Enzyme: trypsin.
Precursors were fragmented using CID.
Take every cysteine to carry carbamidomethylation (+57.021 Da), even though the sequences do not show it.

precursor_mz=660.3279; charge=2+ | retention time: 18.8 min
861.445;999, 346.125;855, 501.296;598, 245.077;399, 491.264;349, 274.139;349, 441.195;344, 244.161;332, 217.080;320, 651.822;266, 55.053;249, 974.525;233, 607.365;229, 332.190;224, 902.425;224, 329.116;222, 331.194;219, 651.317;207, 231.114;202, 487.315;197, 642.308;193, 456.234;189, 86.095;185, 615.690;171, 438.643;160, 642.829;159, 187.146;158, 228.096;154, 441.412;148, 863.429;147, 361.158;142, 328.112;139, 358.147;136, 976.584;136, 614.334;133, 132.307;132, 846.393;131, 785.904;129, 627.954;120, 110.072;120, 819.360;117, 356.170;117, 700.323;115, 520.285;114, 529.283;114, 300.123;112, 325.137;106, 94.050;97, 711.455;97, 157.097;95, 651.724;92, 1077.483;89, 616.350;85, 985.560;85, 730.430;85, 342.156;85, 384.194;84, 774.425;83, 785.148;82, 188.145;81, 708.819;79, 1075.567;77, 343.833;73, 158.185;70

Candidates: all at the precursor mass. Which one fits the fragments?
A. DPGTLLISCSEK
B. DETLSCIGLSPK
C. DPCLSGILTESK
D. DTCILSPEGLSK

Choice B (DETLSCIGLSPK). How many b and y ions match? 0 for A, 10 for B, 0 for C and 1 for D.

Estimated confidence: confident, 99%
Explained peaks: 86.095 -> imm. L/I, 217.080 -> a2, 244.161 -> y2, 245.077 -> b2, 328.112 -> b3-H2O, 331.194 -> y3, 346.125 -> b3, 441.195 -> b4-H2O, 501.296 -> y5, 529.283 -> y10-H2O²⁺, 651.317 -> parent-H2O²⁺, 651.822 -> parent-NH3²⁺, 774.425 -> y7, 819.360 -> b7, 861.445 -> y8, 974.525 -> y9, 1075.567 -> y10